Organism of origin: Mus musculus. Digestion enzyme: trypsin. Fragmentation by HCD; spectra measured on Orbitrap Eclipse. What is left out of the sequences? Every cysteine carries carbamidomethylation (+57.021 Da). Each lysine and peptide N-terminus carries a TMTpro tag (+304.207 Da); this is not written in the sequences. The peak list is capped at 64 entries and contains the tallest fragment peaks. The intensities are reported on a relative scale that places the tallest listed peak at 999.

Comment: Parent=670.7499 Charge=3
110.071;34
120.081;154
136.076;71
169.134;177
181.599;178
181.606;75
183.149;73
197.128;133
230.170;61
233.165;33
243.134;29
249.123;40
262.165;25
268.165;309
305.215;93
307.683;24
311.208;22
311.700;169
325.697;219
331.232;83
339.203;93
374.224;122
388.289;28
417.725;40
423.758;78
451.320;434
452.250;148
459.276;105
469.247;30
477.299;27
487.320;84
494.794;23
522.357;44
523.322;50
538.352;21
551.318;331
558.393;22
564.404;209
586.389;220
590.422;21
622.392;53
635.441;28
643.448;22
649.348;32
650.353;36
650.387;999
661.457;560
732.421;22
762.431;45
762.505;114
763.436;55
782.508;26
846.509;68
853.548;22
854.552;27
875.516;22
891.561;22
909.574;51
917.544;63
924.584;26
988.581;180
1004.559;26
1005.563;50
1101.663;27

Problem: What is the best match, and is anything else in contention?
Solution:
* M[Oxidation]VVPVAALFTPLK (0.99)

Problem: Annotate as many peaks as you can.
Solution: 451.32 is y1, 564.40 is y2, 661.46 is y3, 331.23 is y3²⁺, 762.51 is y4, 909.57 is y5, 452.25 is b1, 551.32 is b2, 650.39 is b3, 846.51 is b5, 917.54 is b6, 988.58 is b7, 1101.66 is b8, 643.45 is y3-H2O, 891.56 is y5-H2O, 487.32 is b2-CH4SO, 586.39 is b3-CH4SO, 782.51 is b5-CH4SO, 853.55 is b6-CH4SO, 924.58 is b7-CH4SO, 523.32 is a2, 622.39 is a3, 169.13 is int. VP-CO, 197.13 is int. VP, 249.12 is int. FT, 268.17 is int. PVA, 339.20 is int. PVAA, 120.08 is imm F, 305.22 is tag ion

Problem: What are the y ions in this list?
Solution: y1, y2, y3, y4 and y5.